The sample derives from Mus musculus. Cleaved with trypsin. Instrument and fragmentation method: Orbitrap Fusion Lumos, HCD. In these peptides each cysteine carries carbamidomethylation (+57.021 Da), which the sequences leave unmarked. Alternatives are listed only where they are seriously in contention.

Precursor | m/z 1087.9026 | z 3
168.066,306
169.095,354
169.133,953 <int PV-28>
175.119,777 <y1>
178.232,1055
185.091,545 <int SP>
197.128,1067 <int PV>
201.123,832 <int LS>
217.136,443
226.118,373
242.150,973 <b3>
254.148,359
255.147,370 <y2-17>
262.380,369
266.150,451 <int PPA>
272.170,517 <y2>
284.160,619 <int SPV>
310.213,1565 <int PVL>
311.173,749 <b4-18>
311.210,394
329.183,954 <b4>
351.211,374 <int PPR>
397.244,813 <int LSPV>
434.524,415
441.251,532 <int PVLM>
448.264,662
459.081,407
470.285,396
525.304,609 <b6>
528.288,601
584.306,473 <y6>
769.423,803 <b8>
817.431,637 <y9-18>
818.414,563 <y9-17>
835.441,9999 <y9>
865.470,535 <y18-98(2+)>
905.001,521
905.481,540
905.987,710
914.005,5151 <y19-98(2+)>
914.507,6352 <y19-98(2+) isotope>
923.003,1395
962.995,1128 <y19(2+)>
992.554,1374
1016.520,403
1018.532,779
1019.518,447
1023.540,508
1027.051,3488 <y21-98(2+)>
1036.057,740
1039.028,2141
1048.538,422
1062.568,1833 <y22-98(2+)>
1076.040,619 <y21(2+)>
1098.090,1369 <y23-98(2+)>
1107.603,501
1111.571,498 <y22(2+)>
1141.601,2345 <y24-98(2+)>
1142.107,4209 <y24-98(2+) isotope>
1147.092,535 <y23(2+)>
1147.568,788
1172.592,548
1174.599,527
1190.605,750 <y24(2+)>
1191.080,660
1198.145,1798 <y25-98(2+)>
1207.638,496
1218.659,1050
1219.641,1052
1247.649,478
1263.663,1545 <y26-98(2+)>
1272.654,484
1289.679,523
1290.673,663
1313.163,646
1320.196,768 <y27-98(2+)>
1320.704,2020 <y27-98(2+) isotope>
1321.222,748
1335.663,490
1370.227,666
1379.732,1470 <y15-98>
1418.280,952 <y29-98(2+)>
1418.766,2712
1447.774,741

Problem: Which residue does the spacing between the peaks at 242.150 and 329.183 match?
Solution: The match is serine (S): gap 87.033, residue mass 87.032.

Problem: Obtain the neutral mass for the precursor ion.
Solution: Computed: 3260.686 Da. Method: (m/z − 1.00728) × 3.

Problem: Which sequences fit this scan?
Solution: GALSPVLMLSAAPEPPPRPPPALS(+79.97)PPGPGSAPR
Match confidence: 0.99

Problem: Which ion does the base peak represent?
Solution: The signal at m/z 835.441 corresponds to y9, namely the last 9 residues (PPGPGSAPR), charge 1+.

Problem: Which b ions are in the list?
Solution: b3, b4, b6 and b8.